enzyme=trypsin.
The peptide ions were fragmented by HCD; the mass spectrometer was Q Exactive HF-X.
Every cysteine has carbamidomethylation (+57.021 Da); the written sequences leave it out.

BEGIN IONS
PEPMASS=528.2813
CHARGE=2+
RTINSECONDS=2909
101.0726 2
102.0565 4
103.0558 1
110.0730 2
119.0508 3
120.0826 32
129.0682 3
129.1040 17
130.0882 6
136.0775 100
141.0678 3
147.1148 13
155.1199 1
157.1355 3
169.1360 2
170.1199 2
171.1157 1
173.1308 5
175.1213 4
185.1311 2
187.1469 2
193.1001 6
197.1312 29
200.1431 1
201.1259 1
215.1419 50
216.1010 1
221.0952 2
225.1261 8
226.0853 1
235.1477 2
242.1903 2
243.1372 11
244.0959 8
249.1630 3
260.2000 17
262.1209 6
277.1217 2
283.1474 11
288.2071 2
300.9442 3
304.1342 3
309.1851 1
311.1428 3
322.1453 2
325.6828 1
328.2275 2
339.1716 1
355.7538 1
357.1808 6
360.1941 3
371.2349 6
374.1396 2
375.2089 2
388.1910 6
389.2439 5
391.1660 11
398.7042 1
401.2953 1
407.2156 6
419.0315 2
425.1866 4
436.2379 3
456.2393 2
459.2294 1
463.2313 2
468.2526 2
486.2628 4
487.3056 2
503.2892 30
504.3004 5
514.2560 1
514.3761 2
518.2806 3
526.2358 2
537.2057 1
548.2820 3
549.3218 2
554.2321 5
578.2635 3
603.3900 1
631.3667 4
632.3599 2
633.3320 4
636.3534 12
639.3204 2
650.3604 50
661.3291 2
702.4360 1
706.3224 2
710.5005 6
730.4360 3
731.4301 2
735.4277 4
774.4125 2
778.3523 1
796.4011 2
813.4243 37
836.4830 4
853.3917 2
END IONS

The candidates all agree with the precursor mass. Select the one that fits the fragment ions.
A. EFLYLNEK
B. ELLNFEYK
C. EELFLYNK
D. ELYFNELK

Answer: D (ELYFNELK). Matched fragment ions of the b and y series: 3 for A, 4 for B, 1 for C and 9 for D.

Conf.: 99%
Ion assignments: 102.0565 a1, 120.0826 imm F, 129.1040 y1-H2O, 130.0882 y1-NH3, 136.0775 imm Y, 147.1148 y1, 215.1419 a2, 216.1010 internal NE-CO, 225.1261 b2-H2O, 226.0853 internal NE-H2O, 242.1903 y2-H2O, 243.1372 b2, 244.0959 internal NE, 260.2000 y2, 262.1209 internal FN, 283.1474 internal YF-CO, 311.1428 internal YF, 325.6828 y5++, 339.1716 internal NEL-H2O, 357.1808 internal NEL, 371.2349 y3-H2O, 388.1910 b3-H2O, 389.2439 y3, 391.1660 internal FNE, 398.7042 y6-NH3++, 407.2156 y6++, 425.1866 internal YFN, 486.2628 y4-NH3, 503.2892 y4, 554.2321 internal YFNE, 633.3320 y5-NH3, 650.3604 y5, 778.3523 b6-H2O, 796.4011 y6-NH3, 813.4243 y6
Probable co-eluting peptide: GYTVSIFNR [z=2] - 175.1213 y1, 221.0952 b2, 322.1453 b3, 436.2379 y3, 549.3218 y4, 636.3534 y5, 735.4277 y6